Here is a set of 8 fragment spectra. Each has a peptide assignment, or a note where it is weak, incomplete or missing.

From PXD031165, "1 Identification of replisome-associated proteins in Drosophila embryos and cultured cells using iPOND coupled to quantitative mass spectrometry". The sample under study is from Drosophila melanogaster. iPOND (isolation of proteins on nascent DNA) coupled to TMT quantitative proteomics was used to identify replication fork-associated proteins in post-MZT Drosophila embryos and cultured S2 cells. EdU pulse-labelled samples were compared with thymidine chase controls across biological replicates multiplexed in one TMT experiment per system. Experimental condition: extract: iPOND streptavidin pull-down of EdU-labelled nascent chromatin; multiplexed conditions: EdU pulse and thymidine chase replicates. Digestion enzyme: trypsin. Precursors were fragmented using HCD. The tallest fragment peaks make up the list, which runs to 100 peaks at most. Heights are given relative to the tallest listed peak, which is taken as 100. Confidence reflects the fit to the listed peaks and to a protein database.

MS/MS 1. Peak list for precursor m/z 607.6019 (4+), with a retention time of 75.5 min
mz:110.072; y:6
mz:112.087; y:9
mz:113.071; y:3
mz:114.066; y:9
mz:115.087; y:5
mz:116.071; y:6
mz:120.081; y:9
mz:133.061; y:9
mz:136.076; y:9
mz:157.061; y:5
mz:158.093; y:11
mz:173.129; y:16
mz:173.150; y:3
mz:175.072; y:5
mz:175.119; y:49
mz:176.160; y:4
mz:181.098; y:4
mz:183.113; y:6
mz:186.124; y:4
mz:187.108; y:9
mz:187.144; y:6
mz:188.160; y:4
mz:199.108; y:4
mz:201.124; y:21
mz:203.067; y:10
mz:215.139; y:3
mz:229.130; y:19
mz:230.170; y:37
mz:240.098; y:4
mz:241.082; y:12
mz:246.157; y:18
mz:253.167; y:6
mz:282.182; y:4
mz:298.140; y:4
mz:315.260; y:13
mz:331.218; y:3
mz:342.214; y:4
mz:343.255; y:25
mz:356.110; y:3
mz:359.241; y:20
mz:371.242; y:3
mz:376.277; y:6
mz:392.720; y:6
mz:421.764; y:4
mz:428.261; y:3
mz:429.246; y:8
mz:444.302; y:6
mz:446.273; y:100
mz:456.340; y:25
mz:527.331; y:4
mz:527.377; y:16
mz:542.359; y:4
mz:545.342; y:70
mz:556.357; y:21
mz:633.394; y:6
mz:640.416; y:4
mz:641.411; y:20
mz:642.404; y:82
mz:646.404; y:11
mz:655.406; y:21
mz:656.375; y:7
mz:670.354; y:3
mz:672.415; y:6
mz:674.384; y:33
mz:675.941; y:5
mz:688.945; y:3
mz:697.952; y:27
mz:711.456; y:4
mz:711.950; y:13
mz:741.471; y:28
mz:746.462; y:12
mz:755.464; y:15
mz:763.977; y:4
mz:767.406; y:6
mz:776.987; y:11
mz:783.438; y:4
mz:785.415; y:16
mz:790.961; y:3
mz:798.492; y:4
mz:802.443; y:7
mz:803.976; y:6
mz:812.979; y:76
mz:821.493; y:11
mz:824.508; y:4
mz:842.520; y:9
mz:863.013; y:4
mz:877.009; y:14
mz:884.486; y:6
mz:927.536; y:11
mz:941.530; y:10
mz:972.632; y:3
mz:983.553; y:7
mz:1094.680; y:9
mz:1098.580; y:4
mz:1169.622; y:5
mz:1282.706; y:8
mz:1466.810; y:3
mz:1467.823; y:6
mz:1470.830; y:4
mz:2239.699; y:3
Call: [TMT6plex]-LLADVTLRPTLSDQEVSLAR as its M+1 isotope
Match confidence: 0.99
Elemental formula: C103[13C]4H185N28[15N]O34
Bonds covered: 17 of 19
Protein: Mitochondrial-processing peptidase subunit alpha (Mppa, Q7K3W2)
Annotated peaks: 112.087 -> imm(R-NH3) | 158.093 -> y1-NH3 | 173.129 -> internal VT-CO | 175.072 -> internal SD-CO | 175.119 -> y1 | 181.098 -> internal PT-H2O | 183.113 -> internal VT-H2O | 187.108 -> internal VS | 187.144 -> internal TL-CO | 199.108 -> internal PT | 201.124 -> internal VT | 203.067 -> internal SD | 215.139 -> internal TL | 229.130 -> y2-NH3 | 230.170 -> intact tag | 246.157 -> y2 | 315.260 -> a1 | 342.214 -> y3-NH3 | 343.255 -> b1 | 359.241 -> y3 | 371.242 -> internal TLR | 392.720 -> y7-H2O^2 | 428.261 -> y4-H2O | 429.246 -> y4-NH3 | 446.273 -> y4 | 456.340 -> b2 | 527.331 -> y5-H2O | 527.377 -> b3 | 545.342 -> y5 | 556.357 -> b8^2 | 642.404 -> b4 | 646.404 -> b10-H2O^2 | 655.406 -> b10^2 | 656.375 -> y6-H2O | 674.384 -> y6 | 711.950 -> b11^2 | 741.471 -> b5 | 746.462 -> b12-H2O^2 | 755.464 -> b12^2 | 785.415 -> y7-NH3 | 802.443 -> y7 | 803.976 -> b13-H2O^2 | 812.979 -> b13^2 | 824.508 -> b6-H2O | 842.520 -> b6 | 877.009 -> b14^2 | 884.486 -> y16-NH3^2 | 941.530 -> b15^2 | 1094.680 -> b8-NH3

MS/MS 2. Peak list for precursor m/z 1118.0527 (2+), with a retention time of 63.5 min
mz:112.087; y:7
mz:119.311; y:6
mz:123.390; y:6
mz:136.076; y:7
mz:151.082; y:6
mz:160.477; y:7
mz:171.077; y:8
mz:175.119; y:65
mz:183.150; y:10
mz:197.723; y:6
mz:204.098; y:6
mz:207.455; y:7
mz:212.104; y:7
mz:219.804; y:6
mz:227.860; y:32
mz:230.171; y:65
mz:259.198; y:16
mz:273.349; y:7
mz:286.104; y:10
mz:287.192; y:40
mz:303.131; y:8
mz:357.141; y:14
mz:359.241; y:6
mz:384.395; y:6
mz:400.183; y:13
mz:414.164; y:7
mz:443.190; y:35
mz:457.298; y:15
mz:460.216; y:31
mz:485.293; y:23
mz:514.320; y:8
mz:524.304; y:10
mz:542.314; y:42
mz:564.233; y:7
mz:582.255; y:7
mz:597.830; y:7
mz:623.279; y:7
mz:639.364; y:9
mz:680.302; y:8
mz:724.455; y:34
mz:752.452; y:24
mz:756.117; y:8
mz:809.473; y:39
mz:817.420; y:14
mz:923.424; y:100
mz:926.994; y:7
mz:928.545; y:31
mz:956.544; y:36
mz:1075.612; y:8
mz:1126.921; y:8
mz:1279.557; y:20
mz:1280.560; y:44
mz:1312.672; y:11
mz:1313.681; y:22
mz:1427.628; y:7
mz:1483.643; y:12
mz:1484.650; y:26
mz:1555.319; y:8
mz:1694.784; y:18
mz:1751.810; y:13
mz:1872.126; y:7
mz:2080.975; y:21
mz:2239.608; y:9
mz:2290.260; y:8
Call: [TMT6plex]-GPTGPIGFP[Oxidation]GADGSVGYP[Oxidation]GDR
Match confidence: 0.70
Annotated peaks: 112.087 -> imm(R-NH3) | 136.076 -> imm(Y) | 171.077 -> internal P[Oxidation]G | 175.119 -> y1 | 230.171 -> intact tag | 259.198 -> a1 | 286.104 -> internal P[Oxidation]GD | 287.192 -> b1 | 357.141 -> internal P[Oxidation]GAD | 414.164 -> internal P[Oxidation]GADG | 443.190 -> y4-NH3 | 457.298 -> a3 | 460.216 -> y4 | 485.293 -> b3 | 514.320 -> a4 | 524.304 -> b4-H2O | 542.314 -> b4 | 623.279 -> y5 | 639.364 -> b5 | 680.302 -> y6 | 724.455 -> a6 | 752.452 -> b6 | 809.473 -> b7 | 923.424 -> y9 | 928.545 -> a8 | 956.544 -> b8 | 1279.557 -> y13 | 1312.672 -> b12 | 1483.643 -> y15

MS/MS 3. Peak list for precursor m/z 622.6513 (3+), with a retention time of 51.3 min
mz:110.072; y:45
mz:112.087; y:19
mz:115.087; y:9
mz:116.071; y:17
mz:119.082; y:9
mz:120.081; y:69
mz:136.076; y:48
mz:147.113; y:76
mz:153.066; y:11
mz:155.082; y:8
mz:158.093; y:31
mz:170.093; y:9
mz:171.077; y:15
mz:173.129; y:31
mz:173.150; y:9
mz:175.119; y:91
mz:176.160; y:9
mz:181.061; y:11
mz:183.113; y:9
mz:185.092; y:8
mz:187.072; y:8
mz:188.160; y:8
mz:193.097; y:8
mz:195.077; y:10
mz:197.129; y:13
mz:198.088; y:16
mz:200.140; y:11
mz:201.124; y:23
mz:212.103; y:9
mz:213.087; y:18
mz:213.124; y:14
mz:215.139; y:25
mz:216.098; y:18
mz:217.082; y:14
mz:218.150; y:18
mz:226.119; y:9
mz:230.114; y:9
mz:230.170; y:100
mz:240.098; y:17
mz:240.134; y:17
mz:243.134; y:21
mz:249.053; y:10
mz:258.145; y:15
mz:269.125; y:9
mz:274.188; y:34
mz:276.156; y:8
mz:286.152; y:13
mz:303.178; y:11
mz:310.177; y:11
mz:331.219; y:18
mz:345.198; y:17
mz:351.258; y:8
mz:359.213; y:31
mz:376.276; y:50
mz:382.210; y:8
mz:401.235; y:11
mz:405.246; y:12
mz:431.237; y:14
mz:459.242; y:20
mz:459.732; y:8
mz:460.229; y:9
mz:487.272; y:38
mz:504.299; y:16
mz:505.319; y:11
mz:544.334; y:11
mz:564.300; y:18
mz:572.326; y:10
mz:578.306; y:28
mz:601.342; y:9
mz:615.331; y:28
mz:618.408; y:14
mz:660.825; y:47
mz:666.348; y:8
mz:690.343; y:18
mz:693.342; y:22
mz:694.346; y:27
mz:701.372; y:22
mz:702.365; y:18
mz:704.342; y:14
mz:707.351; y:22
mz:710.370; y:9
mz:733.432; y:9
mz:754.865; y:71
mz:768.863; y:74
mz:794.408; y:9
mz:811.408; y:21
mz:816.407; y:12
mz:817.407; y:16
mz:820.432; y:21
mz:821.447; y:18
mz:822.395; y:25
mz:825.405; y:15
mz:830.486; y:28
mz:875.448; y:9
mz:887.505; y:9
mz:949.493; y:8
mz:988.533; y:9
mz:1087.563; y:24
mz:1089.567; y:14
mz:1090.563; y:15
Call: [TMT6plex]-EQQSNTQLEFQQR as its M+1 isotope
Match confidence: 0.99
Elemental formula: C75[13C]4H126N23[15N]O28
Bonds covered: 11 of 12
Annotated peaks: 112.087 -> imm(R-NH3) | 120.081 -> imm(F) | 158.093 -> y1-NH3 | 175.119 -> y1 | 230.170 -> intact tag | 286.152 -> y2-NH3 | 303.178 -> y2 | 331.219 -> a1 | 359.213 -> b1 | 431.237 -> y3 | 460.229 -> y11^3 | 487.272 -> b2 | 578.306 -> y4 | 615.331 -> b3 | 702.365 -> b4 | 707.351 -> y5 | 816.407 -> b5 | 817.407 -> b5 isotope | 820.432 -> y6

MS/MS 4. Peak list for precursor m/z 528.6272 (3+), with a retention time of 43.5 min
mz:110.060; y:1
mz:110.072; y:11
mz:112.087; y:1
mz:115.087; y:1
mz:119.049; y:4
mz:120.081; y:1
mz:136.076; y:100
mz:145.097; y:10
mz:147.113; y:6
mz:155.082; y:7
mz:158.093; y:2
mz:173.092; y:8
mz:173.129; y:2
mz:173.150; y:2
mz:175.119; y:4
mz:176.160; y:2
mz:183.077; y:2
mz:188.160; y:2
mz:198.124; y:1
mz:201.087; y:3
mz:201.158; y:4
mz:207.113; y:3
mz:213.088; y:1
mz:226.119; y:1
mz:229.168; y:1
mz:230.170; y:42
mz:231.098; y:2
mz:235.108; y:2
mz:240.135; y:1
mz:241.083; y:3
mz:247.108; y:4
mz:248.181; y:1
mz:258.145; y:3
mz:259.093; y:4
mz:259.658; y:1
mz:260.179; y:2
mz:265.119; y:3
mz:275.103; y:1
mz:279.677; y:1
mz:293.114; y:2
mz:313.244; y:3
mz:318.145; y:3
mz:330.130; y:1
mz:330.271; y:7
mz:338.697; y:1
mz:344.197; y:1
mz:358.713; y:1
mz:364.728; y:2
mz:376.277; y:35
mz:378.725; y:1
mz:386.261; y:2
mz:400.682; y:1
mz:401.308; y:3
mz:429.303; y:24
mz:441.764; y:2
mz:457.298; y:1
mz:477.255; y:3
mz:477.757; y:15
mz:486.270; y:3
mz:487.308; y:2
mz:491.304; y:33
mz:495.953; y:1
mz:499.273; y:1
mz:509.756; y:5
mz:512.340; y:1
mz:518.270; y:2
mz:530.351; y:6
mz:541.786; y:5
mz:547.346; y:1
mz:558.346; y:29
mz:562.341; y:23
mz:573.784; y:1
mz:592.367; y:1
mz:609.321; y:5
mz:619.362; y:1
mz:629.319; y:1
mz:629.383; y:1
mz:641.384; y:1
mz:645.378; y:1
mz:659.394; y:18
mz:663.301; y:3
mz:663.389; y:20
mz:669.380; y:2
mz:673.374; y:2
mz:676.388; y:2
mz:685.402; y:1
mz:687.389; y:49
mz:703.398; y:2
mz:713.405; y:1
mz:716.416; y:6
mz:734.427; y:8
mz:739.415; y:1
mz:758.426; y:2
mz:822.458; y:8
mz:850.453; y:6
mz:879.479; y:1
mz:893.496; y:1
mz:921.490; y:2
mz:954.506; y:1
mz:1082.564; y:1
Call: K[TMT6plex]AEEYATADK[TMT6plex]
Match confidence: 0.95
Elemental formula: C64[13C]8H116N14[15N]2O23
Bonds covered: 8 of 9
Protein: Heat shock 70 kDa protein cognate 5 (Hsc70-5, P29845)
Annotated peaks: 136.076 -> imm(Y) | 145.097 -> internal AT-CO | 155.082 -> internal AT-H2O | 173.092 -> internal AT | 183.077 -> internal AE-H2O | 201.087 -> internal AE | 207.113 -> internal YA-CO | 230.170 -> intact tag | 231.098 -> internal EE-CO | 235.108 -> internal YA | 241.083 -> internal EE-H2O | 259.093 -> internal EE | 265.119 -> internal EY-CO | 275.103 -> internal EY-H2O | 279.677 -> b3^2 | 293.114 -> internal EY | 330.130 -> internal AEE | 330.271 -> a1 | 344.197 -> b4^2 | 358.713 -> y5-H2O^2 | 376.277 -> y1 | 401.308 -> a2 | 429.303 -> b2 | 491.304 -> y2 | 530.351 -> a3 | 558.346 -> b3 | 562.341 -> y3 | 645.378 -> y4-H2O | 659.394 -> a4 | 663.389 -> y4 | 669.380 -> b4-H2O | 687.389 -> b4 | 716.416 -> y5-H2O | 734.427 -> y5 | 822.458 -> a5 | 850.453 -> b5 | 879.479 -> y6-H2O | 893.496 -> a6 | 921.490 -> b6

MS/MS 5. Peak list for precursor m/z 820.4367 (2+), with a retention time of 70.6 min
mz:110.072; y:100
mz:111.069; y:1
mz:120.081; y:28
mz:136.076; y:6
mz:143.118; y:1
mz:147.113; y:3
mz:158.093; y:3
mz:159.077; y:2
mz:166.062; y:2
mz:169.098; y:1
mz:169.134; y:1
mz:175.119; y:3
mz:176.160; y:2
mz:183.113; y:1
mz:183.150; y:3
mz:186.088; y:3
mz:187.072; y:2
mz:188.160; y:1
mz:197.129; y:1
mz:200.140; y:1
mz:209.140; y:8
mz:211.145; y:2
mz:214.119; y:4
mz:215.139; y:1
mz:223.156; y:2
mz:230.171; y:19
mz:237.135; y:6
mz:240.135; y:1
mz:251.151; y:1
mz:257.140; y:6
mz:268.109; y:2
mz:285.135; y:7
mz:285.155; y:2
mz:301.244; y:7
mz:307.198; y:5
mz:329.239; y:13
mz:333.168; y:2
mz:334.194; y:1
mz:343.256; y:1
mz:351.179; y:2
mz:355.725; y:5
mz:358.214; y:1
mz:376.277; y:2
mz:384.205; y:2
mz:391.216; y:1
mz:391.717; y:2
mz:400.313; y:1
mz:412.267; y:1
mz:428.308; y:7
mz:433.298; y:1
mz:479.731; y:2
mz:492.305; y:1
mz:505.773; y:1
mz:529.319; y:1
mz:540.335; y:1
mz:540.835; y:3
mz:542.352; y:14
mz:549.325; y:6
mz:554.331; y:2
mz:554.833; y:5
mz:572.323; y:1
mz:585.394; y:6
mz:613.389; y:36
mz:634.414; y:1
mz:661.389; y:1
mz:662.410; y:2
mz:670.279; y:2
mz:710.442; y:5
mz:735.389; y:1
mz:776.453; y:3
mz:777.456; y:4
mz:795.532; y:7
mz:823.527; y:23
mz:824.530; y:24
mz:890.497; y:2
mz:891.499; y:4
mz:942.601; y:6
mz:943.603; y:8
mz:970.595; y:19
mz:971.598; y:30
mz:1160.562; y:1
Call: [TMT6plex]-VVNAPIFHVNADD
Match confidence: 0.99
Elemental formula: C71[13C]4H115N18[15N]O22
Bonds covered: 8 of 12
Protein: 2-oxoglutarate dehydrogenase, mitochondrial (Ogdh1, A8JNU6)
Peptide ends: one end was not made by the enzyme
Annotated peaks: 110.072 -> imm(H) | 120.081 -> imm(F) | 158.093 -> internal NA-CO | 159.077 -> internal AD-CO | 169.098 -> internal AP | 183.150 -> internal PI-CO | 186.088 -> internal NA | 187.072 -> internal AD | 209.140 -> internal HV-CO | 211.145 -> internal PI | 214.119 -> internal VN | 230.171 -> intact tag | 237.135 -> internal HV | 257.140 -> internal FH-CO | 285.135 -> internal FH | 285.155 -> internal VNA | 301.244 -> a1 | 329.239 -> b1 | 351.179 -> internal HVN | 358.214 -> internal PIF | 384.205 -> internal FHV | 400.313 -> a2 | 428.308 -> b2 | 542.352 -> b3 | 554.331 -> b8^2 | 585.394 -> a4 | 613.389 -> b4 | 670.279 -> y6 | 710.442 -> b5 | 795.532 -> a6 | 823.527 -> b6 | 824.530 -> b6 isotope | 942.601 -> a7 | 970.595 -> b7

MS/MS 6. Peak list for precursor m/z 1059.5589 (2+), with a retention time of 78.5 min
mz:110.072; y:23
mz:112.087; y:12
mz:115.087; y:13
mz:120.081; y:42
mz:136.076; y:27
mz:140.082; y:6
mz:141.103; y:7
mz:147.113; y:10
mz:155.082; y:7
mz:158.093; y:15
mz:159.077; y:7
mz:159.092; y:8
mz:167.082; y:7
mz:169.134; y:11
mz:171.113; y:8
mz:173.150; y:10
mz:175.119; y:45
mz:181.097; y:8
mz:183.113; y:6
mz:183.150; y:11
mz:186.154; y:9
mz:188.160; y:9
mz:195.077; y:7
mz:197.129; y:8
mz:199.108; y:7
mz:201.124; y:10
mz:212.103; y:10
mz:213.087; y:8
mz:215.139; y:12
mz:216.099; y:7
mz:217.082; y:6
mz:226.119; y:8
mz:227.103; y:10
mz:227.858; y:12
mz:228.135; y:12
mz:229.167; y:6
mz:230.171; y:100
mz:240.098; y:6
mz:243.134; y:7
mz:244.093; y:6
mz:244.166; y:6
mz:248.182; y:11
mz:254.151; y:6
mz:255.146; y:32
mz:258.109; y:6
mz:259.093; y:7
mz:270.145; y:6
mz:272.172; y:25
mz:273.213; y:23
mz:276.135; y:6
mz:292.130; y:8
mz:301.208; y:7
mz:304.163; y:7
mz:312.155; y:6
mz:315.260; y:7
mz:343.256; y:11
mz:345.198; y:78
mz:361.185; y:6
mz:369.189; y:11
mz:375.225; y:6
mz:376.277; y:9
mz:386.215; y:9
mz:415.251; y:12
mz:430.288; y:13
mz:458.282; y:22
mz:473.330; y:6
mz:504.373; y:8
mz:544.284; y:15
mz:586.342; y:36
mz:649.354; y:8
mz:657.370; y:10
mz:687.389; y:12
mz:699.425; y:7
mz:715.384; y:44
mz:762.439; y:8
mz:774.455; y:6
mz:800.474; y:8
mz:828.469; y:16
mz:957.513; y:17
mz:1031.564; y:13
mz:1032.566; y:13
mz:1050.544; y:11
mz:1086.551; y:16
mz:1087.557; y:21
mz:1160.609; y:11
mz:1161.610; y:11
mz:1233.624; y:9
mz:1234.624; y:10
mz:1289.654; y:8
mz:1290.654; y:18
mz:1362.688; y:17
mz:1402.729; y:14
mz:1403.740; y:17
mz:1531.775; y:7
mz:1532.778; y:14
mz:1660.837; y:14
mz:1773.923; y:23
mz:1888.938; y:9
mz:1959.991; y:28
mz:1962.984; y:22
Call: [TMT6plex]-DLQEIEEFQVLGTNPR as its M+1 isotope
Match confidence: 0.99
Elemental formula: C90[13C]4H150N23[15N]O31
Bonds covered: 13 of 15
Protein: Transcription termination factor 5, mitochondrial (mTerf5, Q9VEB4)
Annotated peaks: 112.087 -> imm(R-NH3) | 120.081 -> imm(F) | 158.093 -> y1-NH3 | 175.119 -> y1 | 230.171 -> intact tag | 255.146 -> y2-NH3 | 272.172 -> y2 | 345.198 -> b1 | 369.189 -> y3-NH3 | 386.215 -> y3 | 430.288 -> a2 | 458.282 -> b2 | 544.284 -> y5 | 586.342 -> b3 | 657.370 -> y6 | 687.389 -> a4 | 715.384 -> b4 | 800.474 -> a5 | 828.469 -> b5 | 957.513 -> b6 | 1031.564 -> y9 | 1032.566 -> y9 isotope | 1050.544 -> parent-NH3^2 | 1086.551 -> b7 | 1087.557 -> b7 isotope | 1160.609 -> y10 | 1161.610 -> y10 isotope | 1233.624 -> b8 | 1234.624 -> b8 isotope | 1289.654 -> y11 | 1290.654 -> y11 isotope | 1402.729 -> y12 | 1403.740 -> y12 isotope | 1531.775 -> y13 | 1532.778 -> y13 isotope

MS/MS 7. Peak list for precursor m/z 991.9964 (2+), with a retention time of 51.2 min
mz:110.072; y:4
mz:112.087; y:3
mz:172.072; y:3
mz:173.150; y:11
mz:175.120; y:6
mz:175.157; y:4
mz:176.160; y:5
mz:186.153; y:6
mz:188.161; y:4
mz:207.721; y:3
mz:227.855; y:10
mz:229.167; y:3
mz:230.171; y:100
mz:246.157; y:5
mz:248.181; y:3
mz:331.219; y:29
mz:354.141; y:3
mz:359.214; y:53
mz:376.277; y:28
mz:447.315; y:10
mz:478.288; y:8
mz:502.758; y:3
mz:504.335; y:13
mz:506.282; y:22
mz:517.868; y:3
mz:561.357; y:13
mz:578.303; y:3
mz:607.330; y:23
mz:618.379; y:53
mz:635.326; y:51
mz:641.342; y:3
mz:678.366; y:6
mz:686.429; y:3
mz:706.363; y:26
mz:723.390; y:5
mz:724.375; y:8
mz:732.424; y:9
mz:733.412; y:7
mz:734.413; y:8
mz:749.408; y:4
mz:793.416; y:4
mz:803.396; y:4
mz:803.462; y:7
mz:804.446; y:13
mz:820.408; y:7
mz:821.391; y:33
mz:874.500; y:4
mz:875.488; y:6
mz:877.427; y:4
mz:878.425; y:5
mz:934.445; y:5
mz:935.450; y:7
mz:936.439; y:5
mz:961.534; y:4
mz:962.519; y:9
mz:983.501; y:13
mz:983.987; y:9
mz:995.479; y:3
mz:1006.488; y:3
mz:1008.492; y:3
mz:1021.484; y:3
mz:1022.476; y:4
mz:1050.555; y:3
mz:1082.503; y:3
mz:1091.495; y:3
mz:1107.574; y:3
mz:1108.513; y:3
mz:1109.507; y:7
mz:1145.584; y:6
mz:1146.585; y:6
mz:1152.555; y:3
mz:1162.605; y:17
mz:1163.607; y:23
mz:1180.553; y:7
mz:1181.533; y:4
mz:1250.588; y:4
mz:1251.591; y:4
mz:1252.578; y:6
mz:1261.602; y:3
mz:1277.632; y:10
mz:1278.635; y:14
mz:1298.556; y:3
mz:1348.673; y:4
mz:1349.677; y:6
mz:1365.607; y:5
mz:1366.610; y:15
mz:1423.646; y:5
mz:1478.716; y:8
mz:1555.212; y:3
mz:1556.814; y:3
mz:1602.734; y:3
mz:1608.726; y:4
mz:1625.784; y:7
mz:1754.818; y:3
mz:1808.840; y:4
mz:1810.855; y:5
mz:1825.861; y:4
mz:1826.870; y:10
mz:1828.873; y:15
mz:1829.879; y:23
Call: [TMT6plex]-EFEANGGSSAAN[Deamidated]GGGAK[TMT6plex]
Match confidence: 0.55
Competing matches: [TMT6plex]-EFEAN[Deamidated]GGSSAANGGGAK[TMT6plex] [0.40]
Same sequence; the site is what is uncertain.
Protein: High mobility group protein D (HmgD, Q05783)
Annotated peaks for the leading candidate: 172.072 -> internal NG | 230.171 -> intact tag | 331.219 -> a1 | 359.214 -> b1 | 376.277 -> y1 | 447.315 -> y2 | 478.288 -> a2 | 504.335 -> y3 | 506.282 -> b2 | 561.357 -> y4 | 607.330 -> a3 | 618.379 -> y5 | 635.326 -> b3 | 678.366 -> a4 | 706.363 -> b4 | 733.412 -> y6 | 804.446 -> y7 | 820.408 -> b5 | 875.488 -> y8 | 877.427 -> b6 | 934.445 -> b7 | 962.519 -> y9 | 1021.484 -> b8 | 1091.495 -> b9-NH3 | 1108.513 -> b9 | 1145.584 -> y12-H2O | 1146.585 -> y12-H2O isotope | 1250.588 -> b11 | 1251.591 -> b11 isotope | 1277.632 -> y13 | 1278.635 -> y13 isotope | 1348.673 -> y14 | 1365.607 -> b12

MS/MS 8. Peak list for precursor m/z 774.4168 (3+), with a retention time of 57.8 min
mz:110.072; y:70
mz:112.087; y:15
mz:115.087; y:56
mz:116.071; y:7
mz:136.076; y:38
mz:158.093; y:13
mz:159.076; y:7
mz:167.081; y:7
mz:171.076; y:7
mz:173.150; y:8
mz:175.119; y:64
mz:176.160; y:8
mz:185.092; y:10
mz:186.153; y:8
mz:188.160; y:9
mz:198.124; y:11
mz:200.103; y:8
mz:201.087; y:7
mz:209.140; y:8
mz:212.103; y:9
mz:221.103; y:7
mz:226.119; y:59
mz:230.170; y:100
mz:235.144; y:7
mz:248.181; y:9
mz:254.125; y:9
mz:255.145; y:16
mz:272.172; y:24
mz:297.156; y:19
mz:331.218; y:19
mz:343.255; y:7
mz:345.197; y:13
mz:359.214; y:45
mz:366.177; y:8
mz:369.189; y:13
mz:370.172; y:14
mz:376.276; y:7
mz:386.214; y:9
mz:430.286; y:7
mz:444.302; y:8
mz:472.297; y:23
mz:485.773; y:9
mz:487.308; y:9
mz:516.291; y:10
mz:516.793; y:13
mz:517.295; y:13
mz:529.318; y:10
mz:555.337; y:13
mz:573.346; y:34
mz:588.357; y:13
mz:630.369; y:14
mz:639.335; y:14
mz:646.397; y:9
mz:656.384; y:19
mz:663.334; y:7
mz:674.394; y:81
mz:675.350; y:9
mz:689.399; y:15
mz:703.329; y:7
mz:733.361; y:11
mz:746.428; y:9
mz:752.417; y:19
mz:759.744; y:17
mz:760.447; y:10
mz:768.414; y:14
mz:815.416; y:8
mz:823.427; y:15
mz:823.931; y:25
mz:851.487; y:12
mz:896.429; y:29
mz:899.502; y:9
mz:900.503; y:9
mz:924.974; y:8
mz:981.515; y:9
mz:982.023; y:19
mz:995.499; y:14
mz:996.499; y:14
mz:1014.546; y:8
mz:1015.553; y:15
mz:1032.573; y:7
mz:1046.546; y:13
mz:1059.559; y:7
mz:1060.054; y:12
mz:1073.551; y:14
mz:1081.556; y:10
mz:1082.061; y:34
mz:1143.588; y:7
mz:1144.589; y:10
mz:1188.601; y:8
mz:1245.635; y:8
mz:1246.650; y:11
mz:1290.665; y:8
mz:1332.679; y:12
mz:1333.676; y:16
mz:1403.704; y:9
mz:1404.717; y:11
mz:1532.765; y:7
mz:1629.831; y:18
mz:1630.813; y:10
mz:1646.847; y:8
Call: [TMT6plex]-ELTTPQASTEYVINRNPR as its M+3 isotope
Match confidence: 0.99
Elemental formula: C97[13C]4H165N28[15N]O33
Bonds covered: 9 of 17
Protein: Large ribosomal subunit protein uL18m (mRpL18, Q9XY36)
Annotated peaks: 112.087 -> imm(R-NH3) | 136.076 -> imm(Y) | 158.093 -> y1-NH3 | 175.119 -> y1 | 230.170 -> intact tag | 255.145 -> y2-NH3 | 272.172 -> y2 | 297.156 -> internal PQA | 331.218 -> a1 | 359.214 -> b1 | 369.189 -> y3-NH3 | 386.214 -> y3 | 444.302 -> a2 | 472.297 -> b2 | 516.291 -> y8^2 | 516.793 -> y8^2 isotope | 517.295 -> y8^2 2nd isotope | 555.337 -> b3-H2O | 573.346 -> b3 | 639.335 -> y5-NH3 | 646.397 -> a4 | 656.384 -> b4-H2O | 674.394 -> b4 | 752.417 -> y6-NH3 | 851.487 -> y7-NH3 | 899.502 -> b6 | 900.503 -> b6 isotope | 1014.546 -> y8-NH3 | 1015.553 -> y8-NH3 isotope | 1143.588 -> y9-NH3 | 1144.589 -> y9-NH3 isotope | 1532.765 -> b12-NH3